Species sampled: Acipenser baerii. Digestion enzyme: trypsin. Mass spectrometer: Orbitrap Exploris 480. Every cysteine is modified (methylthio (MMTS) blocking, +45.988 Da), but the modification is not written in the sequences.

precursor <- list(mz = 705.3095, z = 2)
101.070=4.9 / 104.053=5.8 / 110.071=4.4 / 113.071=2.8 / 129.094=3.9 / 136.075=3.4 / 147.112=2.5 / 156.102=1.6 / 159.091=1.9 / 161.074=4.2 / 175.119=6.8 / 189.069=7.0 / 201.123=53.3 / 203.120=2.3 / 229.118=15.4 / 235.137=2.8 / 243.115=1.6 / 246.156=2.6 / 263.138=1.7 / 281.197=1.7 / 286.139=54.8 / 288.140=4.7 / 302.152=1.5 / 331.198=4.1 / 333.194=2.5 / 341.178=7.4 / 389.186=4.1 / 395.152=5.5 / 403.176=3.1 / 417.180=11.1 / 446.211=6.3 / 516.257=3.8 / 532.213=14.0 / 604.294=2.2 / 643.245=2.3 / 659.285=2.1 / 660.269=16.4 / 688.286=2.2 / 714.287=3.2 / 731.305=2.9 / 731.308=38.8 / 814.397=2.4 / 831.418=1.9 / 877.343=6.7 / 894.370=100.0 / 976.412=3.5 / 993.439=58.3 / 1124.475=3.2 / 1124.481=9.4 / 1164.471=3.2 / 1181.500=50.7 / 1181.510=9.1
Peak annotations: 175.119 = y1 +R | 246.156 = y2 +A | 395.152 = y3 +C | 532.213 = y4 +H | 660.269 = y5 +Q | 731.308 = y6 +A | 894.370 = y7 +Y | 993.439 = y8 +V | 1124.481 = y9 +M | 1181.500 = y10 +G | 229.118 = b2 +DI | 286.139 = b3 +G | 417.180 = b4 +M | 1164.471 = b10 | 643.245 = y5-NH3 | 714.287 = y6-NH3 | 877.343 = y7-NH3 | 976.412 = y8-NH3 | 201.123 = a2 | 389.186 = a4 | 161.074 = internal GM-CO | 189.069 = internal GM | 263.138 = internal VY | 302.152 = internal IGM | 101.070 = immonium Q | 104.053 = immonium M | 110.071 = immonium H | 136.075 = immonium Y
Proposed sequence: DIGMVYAQHCAR - 99%
PTMs: only the fixed ones; Molecular formula: C58H92N18O17S3; Share of listed intensity explained: 86%; Backbone bonds with an ion: 10 of 11; From protein: Vitellogenin (EOD39_12989, A0A662YPP2); Protein positions: 191-202; Neutral mass: 1408.604 Da